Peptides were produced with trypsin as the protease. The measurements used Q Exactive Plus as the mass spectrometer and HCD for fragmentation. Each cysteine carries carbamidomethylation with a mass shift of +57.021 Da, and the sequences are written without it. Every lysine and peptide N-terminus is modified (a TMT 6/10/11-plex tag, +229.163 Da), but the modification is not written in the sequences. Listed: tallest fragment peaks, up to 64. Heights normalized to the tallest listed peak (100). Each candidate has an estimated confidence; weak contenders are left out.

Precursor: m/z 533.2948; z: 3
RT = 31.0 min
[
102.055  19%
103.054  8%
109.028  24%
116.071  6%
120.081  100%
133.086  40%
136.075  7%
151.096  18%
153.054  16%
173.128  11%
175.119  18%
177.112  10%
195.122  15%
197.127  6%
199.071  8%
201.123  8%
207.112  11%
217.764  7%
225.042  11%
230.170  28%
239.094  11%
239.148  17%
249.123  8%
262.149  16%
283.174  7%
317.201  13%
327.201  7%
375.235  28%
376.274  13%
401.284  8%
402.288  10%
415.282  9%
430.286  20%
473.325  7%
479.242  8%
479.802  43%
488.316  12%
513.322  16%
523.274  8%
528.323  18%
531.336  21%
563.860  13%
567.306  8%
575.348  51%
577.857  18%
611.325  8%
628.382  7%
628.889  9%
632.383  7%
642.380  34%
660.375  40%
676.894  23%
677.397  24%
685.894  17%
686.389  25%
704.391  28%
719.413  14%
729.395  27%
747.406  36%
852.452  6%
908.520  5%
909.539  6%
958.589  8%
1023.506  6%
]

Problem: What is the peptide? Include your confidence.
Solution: SLTESFESILSR
P(correct): 0.99

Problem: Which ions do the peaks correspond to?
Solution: {"102.055": "imm. E", "120.081": "imm. F", "173.128": "internal SI-CO", "175.119": "y1", "201.123": "internal SI", "230.170": "whole tag", "262.149": "y2", "317.201": "b1", "375.235": "y3", "402.288": "a2", "430.286": "b2", "488.316": "y4", "513.322": "b3-H2O", "531.336": "b3", "575.348": "y5", "632.383": "a4", "660.375": "b4", "686.389": "y6-H2O", "704.391": "y6", "719.413": "a5", "729.395": "b5-H2O", "747.406": "b5", "1023.506": "b7"}

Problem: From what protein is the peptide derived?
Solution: TBC1 domain family member 1 (TBC1D1, A0A8V0YRV2), residues 527 to 538.

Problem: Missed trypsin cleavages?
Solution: Zero missed sites.

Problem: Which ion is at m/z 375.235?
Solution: The ion at m/z 375.235 is y3, corresponding to the last 3 residues (LSR), charge 1+.

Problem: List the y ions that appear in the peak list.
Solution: y1, y2, y3, y4, y5 and y6.